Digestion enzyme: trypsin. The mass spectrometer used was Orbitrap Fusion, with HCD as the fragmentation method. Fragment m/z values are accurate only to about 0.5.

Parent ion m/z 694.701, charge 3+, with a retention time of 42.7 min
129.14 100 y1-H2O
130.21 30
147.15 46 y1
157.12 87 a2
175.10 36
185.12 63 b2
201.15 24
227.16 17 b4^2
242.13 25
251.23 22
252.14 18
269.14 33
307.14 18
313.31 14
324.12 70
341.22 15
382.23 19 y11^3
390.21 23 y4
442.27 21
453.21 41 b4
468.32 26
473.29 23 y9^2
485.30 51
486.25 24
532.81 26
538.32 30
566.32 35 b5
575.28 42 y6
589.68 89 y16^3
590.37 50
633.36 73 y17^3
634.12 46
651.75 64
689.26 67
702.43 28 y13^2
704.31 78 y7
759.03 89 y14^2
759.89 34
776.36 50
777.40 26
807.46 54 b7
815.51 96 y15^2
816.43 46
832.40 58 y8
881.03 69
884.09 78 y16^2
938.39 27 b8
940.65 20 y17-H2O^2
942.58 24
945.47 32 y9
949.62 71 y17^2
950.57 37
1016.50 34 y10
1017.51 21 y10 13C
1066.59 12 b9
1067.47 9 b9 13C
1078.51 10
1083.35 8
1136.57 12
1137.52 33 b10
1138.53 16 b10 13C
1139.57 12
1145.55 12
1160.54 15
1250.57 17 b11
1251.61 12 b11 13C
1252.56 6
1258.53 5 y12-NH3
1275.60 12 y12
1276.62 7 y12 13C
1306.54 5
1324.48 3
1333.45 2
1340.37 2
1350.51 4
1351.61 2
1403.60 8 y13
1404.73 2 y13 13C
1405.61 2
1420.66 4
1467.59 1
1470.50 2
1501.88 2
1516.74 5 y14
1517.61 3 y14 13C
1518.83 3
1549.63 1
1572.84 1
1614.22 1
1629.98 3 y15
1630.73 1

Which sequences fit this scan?
  AIMHLLQMQALKEGQGGEK, almost certain

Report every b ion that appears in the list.
b2, b4, b5, b7, b8, b9, b10 and b11.

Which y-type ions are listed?
y1, y4, y6, y7, y8, y9, y10, y11, y12, y13, y14, y15, y16 and y17.

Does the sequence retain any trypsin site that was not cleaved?
Cleavage did not occur after K12; the total is 1.